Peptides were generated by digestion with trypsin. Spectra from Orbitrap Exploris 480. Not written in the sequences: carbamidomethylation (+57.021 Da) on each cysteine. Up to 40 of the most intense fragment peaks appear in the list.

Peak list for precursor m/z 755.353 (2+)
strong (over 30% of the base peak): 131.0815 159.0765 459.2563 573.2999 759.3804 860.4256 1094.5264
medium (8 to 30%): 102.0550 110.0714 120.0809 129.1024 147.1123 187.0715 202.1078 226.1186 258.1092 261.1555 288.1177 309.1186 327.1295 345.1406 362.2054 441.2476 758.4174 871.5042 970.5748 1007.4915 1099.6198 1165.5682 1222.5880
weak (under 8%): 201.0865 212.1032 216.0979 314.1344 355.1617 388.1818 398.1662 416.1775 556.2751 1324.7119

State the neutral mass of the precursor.
A neutral mass of 1508.691 Da follows from (m/z − 1.00728) × 2.

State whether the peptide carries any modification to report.
No.

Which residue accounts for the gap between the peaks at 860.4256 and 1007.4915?
The separation is 147.0659, consistent with phenylalanine (F) at residue mass 147.0684.

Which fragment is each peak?
y1	147.11
y3	261.16
y4	362.21
y5	459.26
y6	573.30
y7	759.38
y8	860.43
y9	1007.49
y10	1094.53
y11	1165.57
y12	1222.59
b2	159.08
b3	288.12
b4	345.14
b5	416.18
y1-H2O	129.10
y5-H2O	441.25
y6-NH3	556.28
b4-H2O	327.13
b5-H2O	398.17
a2	131.08
a5	388.18
internal EG	187.07
internal AE	201.09
internal NP	212.10
internal GAS	216.10
internal AEG	258.11
imm E	102.06
imm F	120.08

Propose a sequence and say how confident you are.
#1 SAEGASFTWNPTGGK | very strong, 99%